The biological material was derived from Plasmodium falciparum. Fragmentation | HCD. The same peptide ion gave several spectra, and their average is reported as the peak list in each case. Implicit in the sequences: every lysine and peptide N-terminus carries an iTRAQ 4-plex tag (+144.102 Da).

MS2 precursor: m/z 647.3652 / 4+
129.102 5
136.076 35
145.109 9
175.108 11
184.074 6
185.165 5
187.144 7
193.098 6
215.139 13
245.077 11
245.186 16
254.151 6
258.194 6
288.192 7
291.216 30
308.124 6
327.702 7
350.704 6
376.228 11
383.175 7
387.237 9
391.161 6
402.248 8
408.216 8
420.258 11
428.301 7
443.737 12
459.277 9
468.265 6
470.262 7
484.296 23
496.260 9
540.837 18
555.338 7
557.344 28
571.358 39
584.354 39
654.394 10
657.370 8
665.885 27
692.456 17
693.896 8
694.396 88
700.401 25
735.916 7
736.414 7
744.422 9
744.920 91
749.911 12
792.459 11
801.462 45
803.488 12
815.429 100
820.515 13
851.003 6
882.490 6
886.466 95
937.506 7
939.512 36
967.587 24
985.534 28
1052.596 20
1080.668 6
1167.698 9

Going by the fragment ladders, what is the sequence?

Taking the precursor at m/z 647.3652 with its charge of 4+, we get a neutral mass of 2585.432 Da.

From a start of water plus a proton (19.018), the y ions read from the C-terminal end:
y1 291.216: +272.198 = K(+144.10)
y2 420.258: +129.042 = E
y3 692.456: +272.198 = K(+144.10)
y4 820.515: +128.059 = Q
y5 967.587: +147.072 = F
y6 1080.668: +113.081 = L/I
y7 1167.698: +87.030 = S
MH+ exceeds the last y ion by 1418.74, corresponding to a stretch of undetermined residues

Beginning at a proton (1.007), read the b ions from the N-terminus:
b1 258.194: +257.187 = L/I with the terminal +144.10
b2 387.237: +129.043 = E
b4 571.358: +184.121 = a gap consistent with A + L/I
b5 700.401: +129.043 = E
b6 815.429: +115.028 = D
b7 886.466: +71.037 = A
b8 985.534: +99.068 = V

Joining the ladders at b 985.534 and y 1167.698: 434.21 = a stretch of undetermined residues

Together the steps give LE[gap 184.121]EDAV[gap 434.21]SLFQKEK, with each open stretch written as its mass. Any L could be I.

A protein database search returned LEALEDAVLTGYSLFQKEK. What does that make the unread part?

184.121 = AL (calculated 184.121)
434.21 = LTGY (calculated 434.217)
Total: 2585.432 Da calculated, 2585.432 Da from the precursor.

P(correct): 99%
What each peak is: y1 = 291.216 | y2 = 420.258 | y3 = 692.456 | y4 = 820.515 | y5 = 967.587 | y5++ = 484.296 | y6 = 1080.668 | y6++ = 540.837 | y7 = 1167.698 | y7++ = 584.354 | y8++ = 665.885 | y9++ = 694.396 | y10++ = 744.920 | y11++ = 801.462 | y12++ = 851.003 | b1 = 258.194 | b2 = 387.237 | b4 = 571.358 | b5 = 700.401 | b6 = 815.429 | b7 = 886.466 | b8 = 985.534 | y2-H2O = 402.248 | y4-NH3 = 803.488 | y8-NH3++ = 657.370 | y10-H2O++ = 735.916 | y10-NH3++ = 736.414 | y11-H2O++ = 792.459 | int LT-CO = 187.144 | int LT = 215.139 | int ED = 245.077 | int GYS = 308.124 | immonium Y = 136.076 | cleaved tag = 145.109